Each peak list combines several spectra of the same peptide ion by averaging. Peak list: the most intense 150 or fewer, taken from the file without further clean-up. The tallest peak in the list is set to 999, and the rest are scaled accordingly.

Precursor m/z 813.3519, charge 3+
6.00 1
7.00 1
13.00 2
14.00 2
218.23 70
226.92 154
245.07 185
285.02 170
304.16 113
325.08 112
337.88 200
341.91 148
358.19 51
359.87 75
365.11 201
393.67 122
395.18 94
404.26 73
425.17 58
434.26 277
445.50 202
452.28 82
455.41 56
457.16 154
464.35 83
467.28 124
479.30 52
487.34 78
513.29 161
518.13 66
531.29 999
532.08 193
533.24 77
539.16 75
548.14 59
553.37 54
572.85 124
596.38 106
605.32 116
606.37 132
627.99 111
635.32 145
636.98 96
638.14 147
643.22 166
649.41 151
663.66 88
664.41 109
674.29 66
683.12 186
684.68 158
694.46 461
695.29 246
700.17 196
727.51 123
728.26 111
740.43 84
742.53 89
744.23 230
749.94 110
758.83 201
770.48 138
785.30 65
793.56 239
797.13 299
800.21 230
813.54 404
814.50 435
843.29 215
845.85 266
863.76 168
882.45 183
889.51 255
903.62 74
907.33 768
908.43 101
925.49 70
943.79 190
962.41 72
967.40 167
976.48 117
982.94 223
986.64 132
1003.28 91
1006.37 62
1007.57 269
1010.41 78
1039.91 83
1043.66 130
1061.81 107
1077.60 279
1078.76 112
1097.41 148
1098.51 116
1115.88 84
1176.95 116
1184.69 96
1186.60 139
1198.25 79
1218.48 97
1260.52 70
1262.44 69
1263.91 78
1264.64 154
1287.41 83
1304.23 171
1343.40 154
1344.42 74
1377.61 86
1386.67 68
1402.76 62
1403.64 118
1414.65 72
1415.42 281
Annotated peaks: 434.26 (y4), 531.29 (y5), 694.46 (y6), 793.56 (y7), 907.33 (y8), 1077.60 (y10), 982.94 (y18 2+), 1039.91 (y19 2+), 245.07 (b2), 1262.44 (b11), 1003.28 (b18 2+), 513.29 (y5-H2O), 457.16 (b4-H2O), 643.22 (b6-H2O), 1010.41 (a9), 889.51 (y16 2+ or y8-H2O), 695.29 (y6 isotope), 908.43 (y8 isotope), 1078.76 (y10 isotope)
Possible peptides: {"EDDDDAEM(+15.99)THSVAVNVYPATSR": "99%"}
PTMs: oxidation on M8
Intensity explained: 29%
Cleavages seen: 10 of 21
Protein match: Sensor protein PhoQ (phoQ, P23837)
Protein positions: 148-169
Species: Escherichia coli
Residues the ladder does not order: E1-D2, D5-S11, A13-V14, A19-R22

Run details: Species sampled: Escherichia coli. Fragment ions were generated by HCD. Fragments were measured at unit resolution, so match them within 0.5 m/z.